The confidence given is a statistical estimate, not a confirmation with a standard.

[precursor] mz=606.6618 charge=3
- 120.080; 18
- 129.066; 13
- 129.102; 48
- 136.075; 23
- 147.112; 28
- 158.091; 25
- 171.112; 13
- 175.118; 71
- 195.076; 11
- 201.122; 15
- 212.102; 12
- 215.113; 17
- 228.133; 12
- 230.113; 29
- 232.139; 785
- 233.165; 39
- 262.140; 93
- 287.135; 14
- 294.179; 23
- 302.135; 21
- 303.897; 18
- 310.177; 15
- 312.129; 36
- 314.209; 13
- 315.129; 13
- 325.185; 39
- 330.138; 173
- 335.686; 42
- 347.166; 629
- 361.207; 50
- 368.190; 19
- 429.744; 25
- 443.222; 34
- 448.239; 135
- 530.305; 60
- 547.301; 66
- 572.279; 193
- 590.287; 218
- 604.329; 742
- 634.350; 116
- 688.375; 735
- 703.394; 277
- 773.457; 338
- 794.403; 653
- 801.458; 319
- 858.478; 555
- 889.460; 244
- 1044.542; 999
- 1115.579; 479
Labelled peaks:
129.066 internal-GA
129.102 y1-H2O
136.075 immonium Y
147.112 y1
171.112 internal-GL
228.133 internal-GLG
262.140 y2
302.135 internal-SVD
315.129 internal-GADA
335.686 b6-H2O^2+
361.207 y3
429.744 b8^2+
448.239 y4
530.305 b4
547.301 y5
604.329 y6
688.375 b6
703.394 y7
801.458 b7
858.478 b8
889.460 y9
1044.542 b10
1115.579 b11
Likeliest peptide: RPYLTGLGADAVGVSVDK 99%
Modified residues: none
Calculated monoisotopic mass: 1816.9683 Da
Mass error: -2.6 ppm
Explained intensity: 58%
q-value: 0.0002
Protein: Dihydrolipoyl dehydrogenase (PPAR00522_LOCUS5763, A0A6U0UY25)
Protein positions: 311-328
Measured neutral mass: 1816.964 Da
Order taken from the database: R1-L4, T5-G6

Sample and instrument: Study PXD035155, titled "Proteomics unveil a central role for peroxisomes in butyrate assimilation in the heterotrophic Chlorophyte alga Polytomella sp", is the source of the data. The specimen is from Polytomella sp. SAG 198.80. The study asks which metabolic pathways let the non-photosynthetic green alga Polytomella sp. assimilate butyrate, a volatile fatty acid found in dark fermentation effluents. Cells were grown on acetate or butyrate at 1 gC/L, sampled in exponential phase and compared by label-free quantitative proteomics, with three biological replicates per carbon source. The sample: strain: SAG 198.80; material: cells; medium: HBP medium with butyrate (1 gC/L); time: exponential growth phase. Digestion protease: trypsin. The experiment used Q Exactive HF as its mass spectrometer.